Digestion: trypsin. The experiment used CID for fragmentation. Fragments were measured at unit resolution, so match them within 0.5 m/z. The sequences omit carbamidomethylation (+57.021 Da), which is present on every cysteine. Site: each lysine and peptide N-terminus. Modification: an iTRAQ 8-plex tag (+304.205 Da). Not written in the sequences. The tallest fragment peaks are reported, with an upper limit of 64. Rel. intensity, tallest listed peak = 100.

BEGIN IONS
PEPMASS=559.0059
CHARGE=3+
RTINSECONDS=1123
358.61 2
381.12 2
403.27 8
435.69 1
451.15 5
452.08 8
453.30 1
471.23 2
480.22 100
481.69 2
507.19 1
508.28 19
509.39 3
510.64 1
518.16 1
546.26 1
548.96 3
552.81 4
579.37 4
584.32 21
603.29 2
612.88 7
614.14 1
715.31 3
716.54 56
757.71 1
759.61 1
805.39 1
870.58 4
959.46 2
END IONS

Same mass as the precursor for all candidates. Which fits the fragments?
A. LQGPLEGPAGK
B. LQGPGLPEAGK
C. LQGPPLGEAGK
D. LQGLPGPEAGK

It's D: LQGLPGPEAGK. Count of matched b and y ions: 5 for A, 9 for B, 5 for C and 11 for D.

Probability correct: 0.99
Peaks accounted for: y1 451.15, y2 508.28, y3 579.37, y5 805.39, y5^2 403.27, y7 959.46, y7^2 480.22, b4 716.54, b6 870.58, b8^2 548.96, b9^2 584.32, b10^2 612.88, y7-H2O^2 471.23, y2 13C 509.39